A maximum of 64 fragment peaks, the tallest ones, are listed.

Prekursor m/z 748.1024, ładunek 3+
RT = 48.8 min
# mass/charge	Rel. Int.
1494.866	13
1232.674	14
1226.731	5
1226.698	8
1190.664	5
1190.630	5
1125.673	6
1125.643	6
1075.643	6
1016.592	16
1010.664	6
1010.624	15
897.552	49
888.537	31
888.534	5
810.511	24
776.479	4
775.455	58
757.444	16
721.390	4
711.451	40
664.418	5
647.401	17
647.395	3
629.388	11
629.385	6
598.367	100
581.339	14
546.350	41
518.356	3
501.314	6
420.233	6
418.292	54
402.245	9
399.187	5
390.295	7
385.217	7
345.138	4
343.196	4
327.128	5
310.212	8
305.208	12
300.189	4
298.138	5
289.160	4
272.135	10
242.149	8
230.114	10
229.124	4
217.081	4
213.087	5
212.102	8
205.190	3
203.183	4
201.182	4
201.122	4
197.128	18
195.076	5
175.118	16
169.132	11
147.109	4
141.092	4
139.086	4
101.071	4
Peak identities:
immonium Q	101.071
internal-PV-CO	169.132
y_1	175.118
internal-PV	197.128
internal-LS	201.122
internal-QT-H2O	212.102
internal-TD	217.081
internal-QT	230.114
internal-QL	242.149
y_2-NH3	272.135
y_2	289.160
internal-LSV	300.189
tag ion	305.208
internal-VIP	310.212
internal-QTD-H2O	327.128
internal-TQL	343.196
internal-QTD	345.138
y_3-NH3	385.217
a_1	390.295
y_3	402.245
b_1	418.292
y_4	501.314
a_2	518.356
b_2	546.350
y_5-NH3	581.339
y_5	598.367
b_3-H2O	629.388
b_3	647.401
y_6	711.451
b_4-H2O	757.444
b_4	775.455
y_7	810.511
b_5	888.537
y_8	897.552
y_9	1010.624
b_6	1016.592
y_10	1125.673
y_11	1226.698
b_8	1232.674
Candidate: (itraq8)-IQTQLQTDLSVIPVINR - near certain
Modifications: an iTRAQ 8-plex tag on the N-terminus; Precursor error: -6.5 ppm; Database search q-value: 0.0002; Taxon: Felis catus; Order taken from the database: none

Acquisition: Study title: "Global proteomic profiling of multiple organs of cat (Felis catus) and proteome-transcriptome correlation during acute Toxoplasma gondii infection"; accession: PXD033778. The biological source of the sample is Felis catus. Experimental condition: time: 7 days post-infection. The proteins underwent trypsin digestion. The instrument used was TripleTOF 5600.